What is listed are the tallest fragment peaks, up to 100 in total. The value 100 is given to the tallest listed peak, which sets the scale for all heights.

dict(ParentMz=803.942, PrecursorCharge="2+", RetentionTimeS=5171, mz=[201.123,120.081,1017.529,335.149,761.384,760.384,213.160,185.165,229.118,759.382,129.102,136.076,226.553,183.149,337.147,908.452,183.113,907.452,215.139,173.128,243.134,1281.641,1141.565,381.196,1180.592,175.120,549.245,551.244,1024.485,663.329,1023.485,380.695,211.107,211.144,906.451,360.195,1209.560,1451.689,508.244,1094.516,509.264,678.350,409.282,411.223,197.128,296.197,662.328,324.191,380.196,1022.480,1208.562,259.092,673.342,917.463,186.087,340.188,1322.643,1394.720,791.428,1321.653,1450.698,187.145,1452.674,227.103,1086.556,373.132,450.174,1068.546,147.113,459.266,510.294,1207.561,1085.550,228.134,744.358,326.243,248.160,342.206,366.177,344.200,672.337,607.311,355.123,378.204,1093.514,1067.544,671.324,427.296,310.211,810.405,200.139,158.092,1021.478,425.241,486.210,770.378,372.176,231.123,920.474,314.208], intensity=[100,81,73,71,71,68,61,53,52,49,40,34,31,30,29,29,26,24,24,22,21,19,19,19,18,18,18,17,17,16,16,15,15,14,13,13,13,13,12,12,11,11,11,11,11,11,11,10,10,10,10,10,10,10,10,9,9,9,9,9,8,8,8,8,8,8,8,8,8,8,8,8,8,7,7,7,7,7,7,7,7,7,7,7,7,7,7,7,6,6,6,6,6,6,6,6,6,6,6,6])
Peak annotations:
m/z 129.102: y_1-H2O
m/z 136.076: imm(Y)
m/z 147.113: y_1
m/z 185.165: a_2
m/z 213.160: b_2
m/z 248.160: y_2
m/z 296.197: internal VIT-H2O
m/z 314.208: internal VIT
m/z 326.243: b_3
m/z 340.188: internal PEI
m/z 360.195: internal ITY-H2O
m/z 378.204: internal ITY
m/z 409.282: b_4-H2O
m/z 411.223: internal PEIA
m/z 427.296: b_4
m/z 508.244: y_4
m/z 509.264: y_9++
m/z 510.294: internal PEIAV
m/z 607.311: y_5
m/z 678.350: y_6
m/z 791.428: y_7
m/z 920.474: y_8
m/z 1017.529: y_9
m/z 1180.592: y_10
m/z 1281.641: y_11
m/z 1394.720: y_12
Proposed peptides: {"LVITYPEIAVMQ(deam)TK": "good, 90%"}
Modifications: deamidation on Q12
Elemental formula: C74H123N15O22S
Share of listed intensity explained: 26%
Cleavages seen: 11 of 13
Protein match: Pyruvate, phosphate dikinase (Ferpe_0884, H9UBV4)
Location: 675-688
Observed mass: 1605.869 Da

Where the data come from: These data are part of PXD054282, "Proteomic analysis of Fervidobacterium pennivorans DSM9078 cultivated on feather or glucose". The sample was prepared from Fervidobacterium pennivorans DSM 9078. Digestion was done with trypsin. The mass spectrometer was Orbitrap Exploris 480.